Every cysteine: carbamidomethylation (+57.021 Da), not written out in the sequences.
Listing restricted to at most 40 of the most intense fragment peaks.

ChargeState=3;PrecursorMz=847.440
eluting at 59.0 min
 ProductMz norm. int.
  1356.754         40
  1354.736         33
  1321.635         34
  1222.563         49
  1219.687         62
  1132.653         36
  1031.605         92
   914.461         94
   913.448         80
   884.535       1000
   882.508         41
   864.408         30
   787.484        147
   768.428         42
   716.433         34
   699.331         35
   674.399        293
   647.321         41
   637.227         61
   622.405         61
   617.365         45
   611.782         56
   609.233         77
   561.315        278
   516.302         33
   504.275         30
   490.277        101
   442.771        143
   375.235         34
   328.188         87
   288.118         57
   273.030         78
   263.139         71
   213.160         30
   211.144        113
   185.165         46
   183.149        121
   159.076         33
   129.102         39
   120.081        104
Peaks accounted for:
120.081 → imm. F
159.076 → b2
183.149 → int PL-CO
211.144 → int PL
263.139 → y2
288.118 → b3
442.771 → y8++
490.277 → y4
516.302 → y9++
561.315 → y5
611.782 → b11++
622.405 → int PLIAAR
674.399 → y6
699.331 → b7-H2O
787.484 → y7
864.408 → b8
884.535 → y8
1031.605 → y9
1132.653 → y10
1219.687 → y11
1222.563 → b11
1321.635 → b12
Leading candidate: TGETQSLFKDDVSTFPLIAARPF
ID confidence: 0.99
Formula: C116H178N28O36
Calculated monoisotopic mass: 2539.2959 Da
Explained intensity: 76%
Backbone bonds with an ion: 13 of 22
Protein match: Transcription initiation factor TFIID subunit 8 (TAF8, Q7Z7C8)
Residues: 197-219
Species: Homo sapiens
Neutral mass: 2539.298 Da
Order not fixed by the main ion series: T1-G2, T4-F8, K9-D11, A20-R21, P22-F23

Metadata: The sample analysed here came from Homo sapiens. Ion dissociation was performed by HCD.